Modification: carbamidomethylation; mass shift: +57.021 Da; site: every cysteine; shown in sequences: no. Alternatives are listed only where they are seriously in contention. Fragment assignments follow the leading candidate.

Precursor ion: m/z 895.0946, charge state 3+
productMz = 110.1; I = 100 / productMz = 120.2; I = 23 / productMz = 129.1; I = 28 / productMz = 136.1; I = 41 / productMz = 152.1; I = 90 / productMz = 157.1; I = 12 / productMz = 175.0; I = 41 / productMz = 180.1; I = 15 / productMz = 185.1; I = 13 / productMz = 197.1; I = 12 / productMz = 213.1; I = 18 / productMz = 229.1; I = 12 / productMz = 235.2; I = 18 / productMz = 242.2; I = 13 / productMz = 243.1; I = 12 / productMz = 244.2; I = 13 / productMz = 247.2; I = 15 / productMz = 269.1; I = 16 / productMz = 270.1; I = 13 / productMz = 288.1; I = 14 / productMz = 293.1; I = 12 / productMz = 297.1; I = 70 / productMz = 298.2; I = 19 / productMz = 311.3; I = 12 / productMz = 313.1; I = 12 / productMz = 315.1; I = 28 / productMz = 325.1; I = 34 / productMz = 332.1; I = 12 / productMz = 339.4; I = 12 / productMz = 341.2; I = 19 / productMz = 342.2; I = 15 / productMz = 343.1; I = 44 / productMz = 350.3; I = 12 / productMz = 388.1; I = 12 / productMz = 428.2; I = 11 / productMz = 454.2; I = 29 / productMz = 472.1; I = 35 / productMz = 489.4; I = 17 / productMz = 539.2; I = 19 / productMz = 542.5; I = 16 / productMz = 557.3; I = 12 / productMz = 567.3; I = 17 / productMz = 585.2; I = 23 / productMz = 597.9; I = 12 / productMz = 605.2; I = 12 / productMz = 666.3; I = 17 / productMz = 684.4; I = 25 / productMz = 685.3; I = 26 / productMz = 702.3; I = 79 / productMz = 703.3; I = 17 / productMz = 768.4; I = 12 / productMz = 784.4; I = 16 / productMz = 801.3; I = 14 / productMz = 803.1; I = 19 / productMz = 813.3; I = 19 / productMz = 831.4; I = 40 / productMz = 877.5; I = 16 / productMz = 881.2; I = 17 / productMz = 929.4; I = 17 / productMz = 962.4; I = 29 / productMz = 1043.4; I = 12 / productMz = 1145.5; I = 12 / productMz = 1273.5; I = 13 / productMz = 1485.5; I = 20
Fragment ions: y1 +R at 175.0, y5 at 605.2, y6 +P at 702.3, y7 +V at 801.3, y8 +Q at 929.4, y10 +SE at 1145.5, y11 +Q at 1273.5, y13 +PD at 1485.5, b1 +(+42.01)-H at 180.1, b2 +Y at 343.1, b3 +E at 472.1, b4 +I at 585.2, b4++ at 293.1, b6 +VF at 831.4, b7 +M at 962.4, y1-H2O at 157.1, y6-NH3 at 685.3, y7-NH3 at 784.4, b2-H2O at 325.1, b3-H2O at 454.2, b5-H2O at 666.3, b8-H2O at 1043.4, a1 at 152.1, a2 at 315.1, a4 at 557.3, b5 or y6-H2O at 684.4, b13++ or b6-H2O at 813.3, immonium H at 110.1, immonium F at 120.2, immonium Y at 136.1, y6 13C at 703.3
Proposed peptide: (+42.01)-HYEIVFMVHPDQSEQVPGMIER
Confidence in the match: 0.85
Modifications: acetylation on the N-terminus
Calculated mass: 2682.2570 Da
Error: +1.8 ppm
Matched intensity: 62%
Residues the ladder does not order: V5-F6, V8-H9, P10-D11, S13-E14, G18-E21

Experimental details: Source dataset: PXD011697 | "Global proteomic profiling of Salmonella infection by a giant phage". The sample material stems from Salmonella phage SPN3US. Proteins were cut into peptides with trypsin. Instrument = Orbitrap Fusion Lumos. Low-resolution MS/MS; allow 0.5 m/z on fragment masses.